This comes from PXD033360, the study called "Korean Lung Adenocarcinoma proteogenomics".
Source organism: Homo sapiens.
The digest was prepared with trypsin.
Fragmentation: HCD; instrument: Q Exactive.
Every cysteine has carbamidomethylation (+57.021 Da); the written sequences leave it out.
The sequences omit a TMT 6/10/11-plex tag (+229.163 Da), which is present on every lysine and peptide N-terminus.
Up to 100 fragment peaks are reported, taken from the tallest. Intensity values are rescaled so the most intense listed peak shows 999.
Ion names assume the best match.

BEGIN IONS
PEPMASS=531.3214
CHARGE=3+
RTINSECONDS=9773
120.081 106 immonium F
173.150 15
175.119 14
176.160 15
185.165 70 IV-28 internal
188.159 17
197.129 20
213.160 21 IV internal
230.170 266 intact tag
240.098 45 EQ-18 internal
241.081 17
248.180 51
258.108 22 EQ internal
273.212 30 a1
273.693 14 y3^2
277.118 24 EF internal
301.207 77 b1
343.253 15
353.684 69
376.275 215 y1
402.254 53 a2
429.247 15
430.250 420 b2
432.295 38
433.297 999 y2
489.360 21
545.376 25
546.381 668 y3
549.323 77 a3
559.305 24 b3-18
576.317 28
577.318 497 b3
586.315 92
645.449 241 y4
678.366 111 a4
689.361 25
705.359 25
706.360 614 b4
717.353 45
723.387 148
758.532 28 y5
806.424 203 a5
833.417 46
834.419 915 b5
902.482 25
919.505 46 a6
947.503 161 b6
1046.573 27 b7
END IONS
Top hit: AEFEQIVLGK - 99%
Molecular formula: C68[13C]8H124N14[15N]2O20
Precursor mass error: +2.3 ppm
Matched intensity: 89%
Cleavages seen: 9 of 9
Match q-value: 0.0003
Residues whose order the peaks leave open: none